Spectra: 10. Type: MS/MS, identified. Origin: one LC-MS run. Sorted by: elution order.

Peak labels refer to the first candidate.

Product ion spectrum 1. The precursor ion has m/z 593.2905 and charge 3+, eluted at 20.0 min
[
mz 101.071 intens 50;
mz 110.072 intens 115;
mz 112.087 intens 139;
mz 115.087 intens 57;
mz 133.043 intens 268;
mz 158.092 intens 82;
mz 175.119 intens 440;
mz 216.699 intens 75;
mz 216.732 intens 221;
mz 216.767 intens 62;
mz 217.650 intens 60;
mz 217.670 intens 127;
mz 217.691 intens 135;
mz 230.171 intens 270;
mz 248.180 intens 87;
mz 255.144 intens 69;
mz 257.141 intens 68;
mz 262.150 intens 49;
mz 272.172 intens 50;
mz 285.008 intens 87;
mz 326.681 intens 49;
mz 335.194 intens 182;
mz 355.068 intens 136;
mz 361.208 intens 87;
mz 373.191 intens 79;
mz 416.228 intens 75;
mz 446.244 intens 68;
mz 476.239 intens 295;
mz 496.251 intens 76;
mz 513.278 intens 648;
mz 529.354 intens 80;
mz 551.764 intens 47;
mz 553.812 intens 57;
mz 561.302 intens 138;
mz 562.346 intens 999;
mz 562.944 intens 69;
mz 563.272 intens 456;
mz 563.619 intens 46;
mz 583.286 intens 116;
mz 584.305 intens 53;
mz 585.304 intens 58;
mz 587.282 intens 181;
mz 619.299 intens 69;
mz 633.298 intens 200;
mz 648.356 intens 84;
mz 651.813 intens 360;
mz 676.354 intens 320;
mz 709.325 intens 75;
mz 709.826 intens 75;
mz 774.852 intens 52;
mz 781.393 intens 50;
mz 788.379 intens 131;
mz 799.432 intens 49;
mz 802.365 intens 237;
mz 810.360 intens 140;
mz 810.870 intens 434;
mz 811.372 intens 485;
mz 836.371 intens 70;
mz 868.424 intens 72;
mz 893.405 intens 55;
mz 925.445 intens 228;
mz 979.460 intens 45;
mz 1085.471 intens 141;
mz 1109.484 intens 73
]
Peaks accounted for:
y(1) +R: 175.119
y(2) +S: 262.150
y(4) +GP: 416.228
y(5) +P: 513.278
y(5)^2: 257.141
y(6)^2 +R: 335.194
y(10)^2: 551.764
y(12)^2 +SI: 651.813
y(13)^2 +D: 709.325
b(1) +[+229.1629]-M: 361.208
b(2) +D: 476.239
b(3) +S: 563.272
b(4) +I: 676.354
b(5) +C[+57.0215]: 836.371
b(6) +G: 893.405
b(8) +SE: 1109.484
b(9)^2 +R: 633.298
b(13)^2: 802.365
y(1)-NH3: 158.092
y(5)-NH3: 496.251
y(6)-NH3^2: 326.681
y(7)-NH3: 781.393
y(8)-NH3: 868.424
y(9)-NH3: 925.445
y(10)-NH3: 1085.471
a(4): 648.356
precursor-H2O^3: 587.282
immonium R-NH3: 112.087
immonium C(cam): 133.043
intact tag: 230.171
y(13)^2 isotope: 709.826
Putative peptide: [+229.1629]-MDSIC[+57.0215]GSERPGPSR
Estimated probability: 0.99
Bonds covered: 11 of 13
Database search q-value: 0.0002

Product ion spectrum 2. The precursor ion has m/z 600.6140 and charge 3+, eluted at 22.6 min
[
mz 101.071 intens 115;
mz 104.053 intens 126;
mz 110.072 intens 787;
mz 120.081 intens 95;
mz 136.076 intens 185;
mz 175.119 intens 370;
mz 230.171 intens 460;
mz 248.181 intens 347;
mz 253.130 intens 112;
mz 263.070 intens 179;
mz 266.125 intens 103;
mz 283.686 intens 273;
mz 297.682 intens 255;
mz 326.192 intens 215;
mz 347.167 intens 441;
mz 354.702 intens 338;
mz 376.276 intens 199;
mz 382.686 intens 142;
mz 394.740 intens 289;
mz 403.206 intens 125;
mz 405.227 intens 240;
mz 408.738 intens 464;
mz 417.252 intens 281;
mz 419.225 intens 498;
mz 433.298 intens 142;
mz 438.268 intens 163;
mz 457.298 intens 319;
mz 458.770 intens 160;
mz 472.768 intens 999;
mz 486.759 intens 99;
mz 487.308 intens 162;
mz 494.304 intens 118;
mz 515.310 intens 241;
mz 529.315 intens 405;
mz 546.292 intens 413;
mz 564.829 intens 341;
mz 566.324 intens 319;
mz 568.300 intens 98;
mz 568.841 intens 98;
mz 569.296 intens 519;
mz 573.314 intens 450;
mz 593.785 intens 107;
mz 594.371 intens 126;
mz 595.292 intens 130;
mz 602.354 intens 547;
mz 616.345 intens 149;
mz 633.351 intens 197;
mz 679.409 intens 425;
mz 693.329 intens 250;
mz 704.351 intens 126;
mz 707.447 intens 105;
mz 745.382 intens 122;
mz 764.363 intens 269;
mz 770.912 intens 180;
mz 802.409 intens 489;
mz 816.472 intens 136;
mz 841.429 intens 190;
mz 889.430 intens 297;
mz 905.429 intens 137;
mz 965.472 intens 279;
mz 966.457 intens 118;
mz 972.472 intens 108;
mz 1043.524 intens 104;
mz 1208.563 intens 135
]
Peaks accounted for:
y(1) +R: 175.119
y(3) +NN: 403.206
y(5) +GI: 573.314
y(6) +M: 704.351
y(9) +GGA: 889.430
b(3) +[+229.1629]-MGQ: 546.292
b(4) +M[+15.9949]: 693.329
b(5) +A: 764.363
y(10)-CH4SO: 972.472
immonium Q: 101.071
immonium M: 104.053
intact tag: 230.171
Putative peptide: [+229.1629]-MGQM[+15.9949]AM[+15.9949]GGAMGINNR
Estimated probability: 0.85
Could also be: another sequence or form [0.15]
Bonds covered: 8 of 14
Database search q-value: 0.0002
Likely also present: [+229.1629]-IGGHGGEYGEEALQR, 3+, precursor 601.31. Ions: b(3) 457.298, y(5) 616.345, y(6) 745.382, y(7) 802.409, y(8) 965.472, y(11) 1208.563

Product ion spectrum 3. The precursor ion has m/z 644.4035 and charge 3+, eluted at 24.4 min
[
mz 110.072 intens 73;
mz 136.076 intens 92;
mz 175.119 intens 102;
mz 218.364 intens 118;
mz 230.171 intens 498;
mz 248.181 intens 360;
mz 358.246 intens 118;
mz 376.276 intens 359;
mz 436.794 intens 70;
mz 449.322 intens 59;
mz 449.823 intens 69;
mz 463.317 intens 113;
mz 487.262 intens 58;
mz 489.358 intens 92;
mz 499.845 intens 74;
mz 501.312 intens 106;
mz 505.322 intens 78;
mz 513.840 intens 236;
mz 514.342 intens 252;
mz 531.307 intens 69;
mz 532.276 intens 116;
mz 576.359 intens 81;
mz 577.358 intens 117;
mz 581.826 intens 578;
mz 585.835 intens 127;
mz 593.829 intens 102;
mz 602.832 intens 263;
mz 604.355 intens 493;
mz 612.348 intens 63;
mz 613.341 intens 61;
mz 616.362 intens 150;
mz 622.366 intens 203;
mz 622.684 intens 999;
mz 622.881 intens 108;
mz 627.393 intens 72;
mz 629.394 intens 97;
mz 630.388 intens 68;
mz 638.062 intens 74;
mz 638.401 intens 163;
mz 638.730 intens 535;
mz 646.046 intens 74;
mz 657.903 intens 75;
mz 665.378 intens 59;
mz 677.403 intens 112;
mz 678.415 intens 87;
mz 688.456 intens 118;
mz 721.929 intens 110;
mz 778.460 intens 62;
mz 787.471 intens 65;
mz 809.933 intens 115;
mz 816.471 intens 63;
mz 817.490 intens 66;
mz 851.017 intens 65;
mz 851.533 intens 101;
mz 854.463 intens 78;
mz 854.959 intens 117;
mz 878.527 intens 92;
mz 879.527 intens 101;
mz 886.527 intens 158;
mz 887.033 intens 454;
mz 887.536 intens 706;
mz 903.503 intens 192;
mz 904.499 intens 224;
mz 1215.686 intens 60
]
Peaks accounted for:
y(1) +K[+229.1629]: 376.276
y(2) +I: 489.358
y(4) +AQ: 688.456
y(5) +E: 817.490
b(3)^2 +[+229.1629]-RK[+229.1629]E: 436.794
b(4)^2 +E: 501.312
b(6)^2 +IE: 622.366
b(7)^2 +A: 657.903
b(8)^2 +Q: 721.929
b(9)^2 +I: 778.460
y(8)-H2O^2: 585.835
precursor-H2O^3: 638.401
precursor-NH3^3: 638.730
intact tag: 230.171
Putative peptide: [+229.1629]-RK[+229.1629]EEIEAQIK[+229.1629]
Estimated probability: 0.98
Bonds covered: 7 of 9
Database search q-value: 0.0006

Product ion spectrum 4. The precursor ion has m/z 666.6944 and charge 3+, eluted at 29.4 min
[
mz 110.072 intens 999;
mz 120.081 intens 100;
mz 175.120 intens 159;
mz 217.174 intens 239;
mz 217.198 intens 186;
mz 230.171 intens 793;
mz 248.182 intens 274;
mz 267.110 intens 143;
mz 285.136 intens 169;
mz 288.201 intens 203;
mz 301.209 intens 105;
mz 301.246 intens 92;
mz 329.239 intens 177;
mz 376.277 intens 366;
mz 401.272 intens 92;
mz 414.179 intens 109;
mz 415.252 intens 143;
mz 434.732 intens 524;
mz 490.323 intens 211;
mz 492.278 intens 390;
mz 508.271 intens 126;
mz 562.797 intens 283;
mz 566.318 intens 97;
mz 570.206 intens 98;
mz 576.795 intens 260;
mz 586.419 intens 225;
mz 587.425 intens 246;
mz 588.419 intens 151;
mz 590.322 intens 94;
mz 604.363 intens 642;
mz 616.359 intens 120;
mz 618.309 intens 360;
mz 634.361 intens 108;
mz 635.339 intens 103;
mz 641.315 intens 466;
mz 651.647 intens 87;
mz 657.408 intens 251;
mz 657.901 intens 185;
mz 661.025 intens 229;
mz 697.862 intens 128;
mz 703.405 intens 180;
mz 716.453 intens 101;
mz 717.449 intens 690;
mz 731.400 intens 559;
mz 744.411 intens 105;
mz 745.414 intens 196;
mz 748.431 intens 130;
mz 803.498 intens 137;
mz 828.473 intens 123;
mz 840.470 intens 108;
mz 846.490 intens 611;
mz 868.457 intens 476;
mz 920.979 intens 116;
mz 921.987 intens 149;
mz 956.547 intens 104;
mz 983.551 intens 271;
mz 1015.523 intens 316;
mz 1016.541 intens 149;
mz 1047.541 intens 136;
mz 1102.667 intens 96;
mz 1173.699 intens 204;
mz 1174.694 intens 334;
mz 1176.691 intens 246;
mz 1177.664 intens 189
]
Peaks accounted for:
y(1) +K[+229.1629]: 376.277
y(2) +N: 490.323
y(3) +N: 604.363
y(4) +I: 717.449
y(5) +E: 846.490
y(6) +H: 983.551
y(6)^2: 492.278
b(1) +[+229.1629]-V: 329.239
b(3) +C[+57.0215]E: 618.309
b(4) +I: 731.400
b(5) +H: 868.457
b(5)^2: 434.732
b(6) +F: 1015.523
b(6)^2: 508.271
b(7)^2 +H: 576.795
b(8)^2 +E: 641.315
b(9)^2 +I: 697.862
y(5)-H2O: 828.473
a(1): 301.246
a(3): 590.322
a(4): 703.405
precursor-NH3^3: 661.025
HE internal: 267.110
HF internal: 285.136
FHE internal: 414.179
immonium H: 110.072
immonium F: 120.081
intact tag: 230.171
Putative peptide: [+229.1629]-VC[+57.0215]EIHFHEINNK[+229.1629]
Estimated probability: 0.99
Bonds covered: 10 of 11
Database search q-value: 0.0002

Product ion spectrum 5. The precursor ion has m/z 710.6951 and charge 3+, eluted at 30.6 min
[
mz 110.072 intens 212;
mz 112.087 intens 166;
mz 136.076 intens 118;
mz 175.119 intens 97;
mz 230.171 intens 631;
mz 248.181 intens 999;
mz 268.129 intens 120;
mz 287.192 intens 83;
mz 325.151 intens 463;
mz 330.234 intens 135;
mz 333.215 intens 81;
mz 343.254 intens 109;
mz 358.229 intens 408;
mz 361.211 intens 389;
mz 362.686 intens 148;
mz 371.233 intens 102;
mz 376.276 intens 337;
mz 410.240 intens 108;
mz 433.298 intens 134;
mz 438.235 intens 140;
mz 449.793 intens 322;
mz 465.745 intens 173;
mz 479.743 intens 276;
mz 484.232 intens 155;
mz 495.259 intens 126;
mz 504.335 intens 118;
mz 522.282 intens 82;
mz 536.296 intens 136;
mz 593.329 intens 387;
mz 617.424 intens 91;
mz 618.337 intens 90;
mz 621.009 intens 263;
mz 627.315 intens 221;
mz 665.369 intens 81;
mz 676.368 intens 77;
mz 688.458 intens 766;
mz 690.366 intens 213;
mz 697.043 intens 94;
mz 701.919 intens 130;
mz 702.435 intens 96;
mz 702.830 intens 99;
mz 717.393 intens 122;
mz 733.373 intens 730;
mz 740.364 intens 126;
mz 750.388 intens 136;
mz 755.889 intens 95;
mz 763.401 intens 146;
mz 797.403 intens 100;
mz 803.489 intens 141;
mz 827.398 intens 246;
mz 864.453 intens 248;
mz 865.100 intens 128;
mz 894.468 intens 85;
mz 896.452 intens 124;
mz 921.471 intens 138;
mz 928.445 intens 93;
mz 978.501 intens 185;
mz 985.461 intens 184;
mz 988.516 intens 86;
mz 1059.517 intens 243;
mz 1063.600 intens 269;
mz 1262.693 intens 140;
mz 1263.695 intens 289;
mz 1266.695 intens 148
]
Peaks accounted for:
y(1) +R: 175.119
y(8): 896.452
y(9) +Y: 1059.517
b(3) +[+229.1629]-HEM: 627.315
b(4)^2 +P: 362.686
b(6)^2 +PH: 479.743
immonium H: 110.072
immonium R-NH3: 112.087
immonium Y: 136.076
intact tag: 230.171
Putative peptide: [+229.1629]-HEMPPHIYAISESAYR
Estimated probability: 0.90
Bonds covered: 6 of 15
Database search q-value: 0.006

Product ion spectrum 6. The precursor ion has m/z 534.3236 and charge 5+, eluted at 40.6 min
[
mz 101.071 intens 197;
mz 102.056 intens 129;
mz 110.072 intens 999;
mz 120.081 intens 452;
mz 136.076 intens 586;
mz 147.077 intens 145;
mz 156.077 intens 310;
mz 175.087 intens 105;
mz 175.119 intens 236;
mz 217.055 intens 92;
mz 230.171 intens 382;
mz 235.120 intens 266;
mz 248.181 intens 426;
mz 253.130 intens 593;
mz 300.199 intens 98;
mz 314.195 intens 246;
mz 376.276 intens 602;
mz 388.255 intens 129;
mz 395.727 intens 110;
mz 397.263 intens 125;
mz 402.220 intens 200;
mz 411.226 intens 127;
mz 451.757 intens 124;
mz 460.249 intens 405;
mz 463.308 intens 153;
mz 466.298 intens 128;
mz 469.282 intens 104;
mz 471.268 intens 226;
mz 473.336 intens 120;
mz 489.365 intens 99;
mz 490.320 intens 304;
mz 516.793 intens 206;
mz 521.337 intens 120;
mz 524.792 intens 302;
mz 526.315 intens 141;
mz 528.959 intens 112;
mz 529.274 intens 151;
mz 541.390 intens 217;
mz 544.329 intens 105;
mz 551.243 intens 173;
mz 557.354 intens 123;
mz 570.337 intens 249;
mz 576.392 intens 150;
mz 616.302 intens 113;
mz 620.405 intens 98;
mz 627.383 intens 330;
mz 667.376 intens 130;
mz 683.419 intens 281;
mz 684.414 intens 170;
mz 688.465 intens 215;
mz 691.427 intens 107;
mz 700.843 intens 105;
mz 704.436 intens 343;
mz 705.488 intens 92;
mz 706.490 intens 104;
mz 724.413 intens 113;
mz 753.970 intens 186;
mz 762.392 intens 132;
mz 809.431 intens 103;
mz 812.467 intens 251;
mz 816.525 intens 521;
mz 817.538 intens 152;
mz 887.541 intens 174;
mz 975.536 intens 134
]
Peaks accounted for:
y(1) +K[+229.1629]: 376.276
y(2) +S: 463.308
y(3) +L: 576.392
y(6) +PVD: 887.541
y(8)^2 +YK[+229.1629]: 704.436
y(9)^2 +V: 753.970
b(2) +[+229.1629]-HV: 466.298
b(7)^2: 411.226
b(9)^2 +VQ: 524.792
b(7)-H2O^2: 402.220
b(8)-H2O^2: 451.757
immonium Q: 101.071
immonium H: 110.072
immonium Y: 136.076
intact tag: 230.171
Putative peptide: [+229.1629]-HVPGGGSVQIVYK[+229.1629]PVDLSK[+229.1629]
Estimated probability: 0.99
Bonds covered: 9 of 18
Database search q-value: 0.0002

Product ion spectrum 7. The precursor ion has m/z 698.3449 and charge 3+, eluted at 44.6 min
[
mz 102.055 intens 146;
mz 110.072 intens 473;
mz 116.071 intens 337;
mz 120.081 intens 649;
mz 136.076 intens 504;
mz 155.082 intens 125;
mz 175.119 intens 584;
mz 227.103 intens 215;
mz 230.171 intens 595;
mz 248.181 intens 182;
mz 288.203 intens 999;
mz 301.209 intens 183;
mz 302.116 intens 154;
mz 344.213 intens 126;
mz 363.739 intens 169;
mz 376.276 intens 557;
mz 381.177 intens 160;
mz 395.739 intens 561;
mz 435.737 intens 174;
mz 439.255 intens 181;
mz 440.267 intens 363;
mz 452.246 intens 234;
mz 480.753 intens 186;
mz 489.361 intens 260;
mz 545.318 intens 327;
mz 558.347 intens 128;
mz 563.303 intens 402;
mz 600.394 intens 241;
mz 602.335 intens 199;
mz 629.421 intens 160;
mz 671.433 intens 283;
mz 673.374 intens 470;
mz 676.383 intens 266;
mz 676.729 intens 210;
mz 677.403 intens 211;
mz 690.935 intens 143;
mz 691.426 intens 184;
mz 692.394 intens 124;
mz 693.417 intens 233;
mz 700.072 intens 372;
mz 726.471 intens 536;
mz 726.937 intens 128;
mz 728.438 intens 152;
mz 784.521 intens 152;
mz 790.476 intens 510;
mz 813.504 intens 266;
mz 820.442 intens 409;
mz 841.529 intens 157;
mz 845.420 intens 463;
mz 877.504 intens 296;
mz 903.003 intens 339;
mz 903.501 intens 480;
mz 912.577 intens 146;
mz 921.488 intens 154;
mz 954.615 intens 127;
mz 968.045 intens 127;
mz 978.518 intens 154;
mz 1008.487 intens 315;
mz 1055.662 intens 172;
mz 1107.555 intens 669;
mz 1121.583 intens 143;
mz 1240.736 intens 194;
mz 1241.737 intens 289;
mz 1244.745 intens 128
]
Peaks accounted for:
y(1) +P: 116.071
b(1) +[+229.1629]-A: 301.209
b(3) +FD: 563.303
b(4) +L: 676.383
b(6)^2 +HG: 435.737
y(2)-H2O: 227.103
y(4)-H2O: 381.177
immonium E: 102.055
immonium H: 110.072
immonium F: 120.081
intact tag: 230.171
Putative peptide: [+229.1629]-AFDLHGVFPHSC[+57.0215]PGPEP
Estimated probability: 0.90
Bonds covered: 5 of 16
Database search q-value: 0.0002

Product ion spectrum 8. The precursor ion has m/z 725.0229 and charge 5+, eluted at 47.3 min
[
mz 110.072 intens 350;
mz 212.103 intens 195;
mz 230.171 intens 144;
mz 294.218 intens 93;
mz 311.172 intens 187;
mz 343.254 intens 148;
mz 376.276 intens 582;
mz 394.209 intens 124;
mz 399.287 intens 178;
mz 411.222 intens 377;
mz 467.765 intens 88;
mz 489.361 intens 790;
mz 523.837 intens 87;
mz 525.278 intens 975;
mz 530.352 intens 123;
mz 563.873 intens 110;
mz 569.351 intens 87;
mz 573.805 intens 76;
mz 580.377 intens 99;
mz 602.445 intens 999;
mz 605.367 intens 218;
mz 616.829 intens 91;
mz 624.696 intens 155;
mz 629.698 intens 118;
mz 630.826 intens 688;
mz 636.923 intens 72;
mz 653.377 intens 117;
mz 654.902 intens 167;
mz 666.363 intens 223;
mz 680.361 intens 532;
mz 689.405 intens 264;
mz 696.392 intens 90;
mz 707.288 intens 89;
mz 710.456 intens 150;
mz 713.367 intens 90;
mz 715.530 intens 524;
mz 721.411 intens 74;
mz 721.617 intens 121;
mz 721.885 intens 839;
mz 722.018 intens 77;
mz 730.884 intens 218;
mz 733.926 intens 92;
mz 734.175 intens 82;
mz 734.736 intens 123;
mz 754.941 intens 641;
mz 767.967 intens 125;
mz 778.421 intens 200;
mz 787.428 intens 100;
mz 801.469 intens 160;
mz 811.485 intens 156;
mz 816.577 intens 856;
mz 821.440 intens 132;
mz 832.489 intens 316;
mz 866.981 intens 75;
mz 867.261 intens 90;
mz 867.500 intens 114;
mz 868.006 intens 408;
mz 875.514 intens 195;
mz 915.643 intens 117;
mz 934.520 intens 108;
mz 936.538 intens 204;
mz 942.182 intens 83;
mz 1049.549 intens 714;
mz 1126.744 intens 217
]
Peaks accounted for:
y(1) +K[+229.1629]: 376.276
y(4) +PES: 689.405
y(5)^2 +K[+229.1629]: 523.837
y(6)^2 +I: 580.377
y(7)^2 +L: 636.923
y(8)^2 +F: 710.456
y(9)^2 +D: 767.967
y(10)^2 +E: 832.489
y(11)^2 +A: 868.006
y(12)^2 +H: 936.538
y(12)^3: 624.696
y(21)^3: 942.182
b(1)^2 +[+229.1629]-K[+229.1629]: 294.218
b(3)^2 +PL: 399.287
b(7)^2: 605.367
b(8)^2 +V: 654.902
b(10)^2 +AE: 754.941
b(11)^2 +I: 811.485
b(12)^2 +Q: 875.514
b(13)^3 +H: 629.698
b(14)^3 +A: 653.377
b(15)^3 +E: 696.392
b(16)^3 +D: 734.736
precursor-NH3^5: 721.617
LPEA internal: 411.222
immonium H: 110.072
intact tag: 230.171
Putative peptide: [+229.1629]-K[+229.1629]PLPEADVAEIQHAEDFLIK[+229.1629]PESK[+229.1629]
Estimated probability: 0.99
Bonds covered: 16 of 23
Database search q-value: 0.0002
Likely also present: [+229.1629]-IPEHDLDPNVTIILK[+229.1629], 3+, precursor 725.77. Ions: y(2) 489.361, b(3) 569.351, y(3) 602.445, y(4) 715.530, y(5) 816.577, b(5) 821.440, y(6) 915.643, b(6) 934.520, b(7) 1049.549, y(8) 1126.744

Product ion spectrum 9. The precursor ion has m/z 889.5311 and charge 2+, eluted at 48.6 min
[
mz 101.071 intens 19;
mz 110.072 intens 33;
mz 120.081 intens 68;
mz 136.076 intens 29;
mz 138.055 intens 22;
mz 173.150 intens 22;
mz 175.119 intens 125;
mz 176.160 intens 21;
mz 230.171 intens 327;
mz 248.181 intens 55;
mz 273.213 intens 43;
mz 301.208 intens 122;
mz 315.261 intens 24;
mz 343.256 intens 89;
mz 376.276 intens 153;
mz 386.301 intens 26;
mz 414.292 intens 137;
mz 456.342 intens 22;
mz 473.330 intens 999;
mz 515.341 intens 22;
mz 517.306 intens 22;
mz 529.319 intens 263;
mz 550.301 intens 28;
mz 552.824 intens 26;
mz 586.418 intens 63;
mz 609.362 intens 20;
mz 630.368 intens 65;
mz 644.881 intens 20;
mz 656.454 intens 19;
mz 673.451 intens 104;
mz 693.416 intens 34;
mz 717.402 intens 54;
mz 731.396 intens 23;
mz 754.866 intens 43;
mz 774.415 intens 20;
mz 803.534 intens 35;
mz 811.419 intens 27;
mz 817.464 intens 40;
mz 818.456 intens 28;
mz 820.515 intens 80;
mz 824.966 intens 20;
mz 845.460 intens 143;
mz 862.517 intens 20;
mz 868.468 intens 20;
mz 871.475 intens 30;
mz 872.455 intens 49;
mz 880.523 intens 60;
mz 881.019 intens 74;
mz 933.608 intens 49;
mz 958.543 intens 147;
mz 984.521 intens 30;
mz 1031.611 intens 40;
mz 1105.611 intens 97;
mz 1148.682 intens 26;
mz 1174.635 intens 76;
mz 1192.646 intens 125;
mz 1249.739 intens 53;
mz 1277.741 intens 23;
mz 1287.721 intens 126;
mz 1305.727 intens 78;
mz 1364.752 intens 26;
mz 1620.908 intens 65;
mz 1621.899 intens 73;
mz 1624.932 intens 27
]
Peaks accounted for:
y(1) +K[+229.1629]: 376.276
y(2) +P: 473.330
y(3) +I: 586.418
y(4) +S: 673.451
y(5) +F: 820.515
y(6) +L: 933.608
y(8) +SQ: 1148.682
y(9) +T: 1249.739
b(1) +[+229.1629]-A: 301.208
b(2) +I: 414.292
b(3) +D: 529.319
b(4) +T: 630.368
b(5) +S: 717.402
b(6) +Q: 845.460
b(7) +L: 958.543
b(8) +F: 1105.611
b(9) +S: 1192.646
b(10) +I: 1305.727
b(9)-H2O: 1174.635
b(10)-H2O: 1287.721
a(1): 273.213
a(2): 386.301
a(6): 817.464
a(10): 1277.741
precursor-H2O^2: 880.523
precursor-NH3^2: 881.019
immonium Q: 101.071
immonium F: 120.081
intact tag: 230.171
Putative peptide: [+229.1629]-AIDTSQLFSIPK[+229.1629]
Estimated probability: 0.99
Bonds covered: 11 of 11
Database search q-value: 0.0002

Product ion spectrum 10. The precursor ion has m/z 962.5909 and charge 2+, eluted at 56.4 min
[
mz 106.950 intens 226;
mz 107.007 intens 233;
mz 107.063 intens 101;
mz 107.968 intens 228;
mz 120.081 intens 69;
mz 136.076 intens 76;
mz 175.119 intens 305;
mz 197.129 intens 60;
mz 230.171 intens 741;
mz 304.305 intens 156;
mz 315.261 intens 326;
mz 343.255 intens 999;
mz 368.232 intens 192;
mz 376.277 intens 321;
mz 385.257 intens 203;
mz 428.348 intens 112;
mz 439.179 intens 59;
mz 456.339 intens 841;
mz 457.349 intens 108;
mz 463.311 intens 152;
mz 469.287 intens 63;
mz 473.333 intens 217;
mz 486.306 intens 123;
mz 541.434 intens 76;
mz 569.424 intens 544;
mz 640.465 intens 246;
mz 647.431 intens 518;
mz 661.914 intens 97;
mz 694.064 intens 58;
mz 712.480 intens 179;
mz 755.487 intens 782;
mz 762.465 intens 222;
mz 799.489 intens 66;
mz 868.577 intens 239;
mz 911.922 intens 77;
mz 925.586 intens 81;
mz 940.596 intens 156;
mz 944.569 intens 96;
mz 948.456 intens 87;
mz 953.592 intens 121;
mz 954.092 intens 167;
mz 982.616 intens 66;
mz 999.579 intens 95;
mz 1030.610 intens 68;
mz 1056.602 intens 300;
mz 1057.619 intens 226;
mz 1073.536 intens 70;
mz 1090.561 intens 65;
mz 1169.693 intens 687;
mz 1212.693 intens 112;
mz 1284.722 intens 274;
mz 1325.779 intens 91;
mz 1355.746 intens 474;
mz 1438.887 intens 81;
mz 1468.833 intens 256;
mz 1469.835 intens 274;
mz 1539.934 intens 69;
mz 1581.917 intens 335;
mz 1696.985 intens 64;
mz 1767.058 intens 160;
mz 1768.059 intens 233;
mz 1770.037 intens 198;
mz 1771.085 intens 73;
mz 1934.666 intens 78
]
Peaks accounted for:
y(1) +R: 175.119
y(3) +PL: 385.257
y(4) +T: 486.306
y(6) +LL: 712.480
y(9) +GTE: 999.579
y(10) +G: 1056.602
y(11) +L: 1169.693
y(12) +D: 1284.722
y(13) +A: 1355.746
y(14) +L: 1468.833
y(15) +L: 1581.917
b(1) +[+229.1629]-L: 343.255
b(2) +L: 456.339
b(3) +L: 569.424
b(4) +A: 640.465
b(5) +D: 755.487
b(6) +L: 868.577
b(7) +G: 925.586
b(8) +G: 982.616
b(10) +TE: 1212.693
b(11) +L: 1325.779
b(12) +L: 1438.887
b(13) +T: 1539.934
y(3)-NH3: 368.232
a(1): 315.261
a(2): 428.348
a(3): 541.434
precursor-H2O^2: 953.592
precursor-NH3^2: 954.092
intact tag: 230.171
y(14) isotope: 1469.835
Putative peptide: [+229.1629]-LLLADLGGTELLTPLR
Estimated probability: 0.99
Bonds covered: 13 of 15
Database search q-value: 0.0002

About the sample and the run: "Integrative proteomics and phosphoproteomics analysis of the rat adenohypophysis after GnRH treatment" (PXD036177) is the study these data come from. Taxonomy: Rattus norvegicus. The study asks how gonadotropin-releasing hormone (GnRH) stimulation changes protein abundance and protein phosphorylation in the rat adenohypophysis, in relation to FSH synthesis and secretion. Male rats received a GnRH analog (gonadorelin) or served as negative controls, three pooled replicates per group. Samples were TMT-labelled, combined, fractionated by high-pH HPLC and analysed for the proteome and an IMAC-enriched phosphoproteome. Sample conditions: material: adenohypophysis; multiplexed conditions: negative control and GnRH (gonadorelin) treated. The proteins underwent trypsin digestion. Instrument: Q Exactive HF; fragmentation: HCD.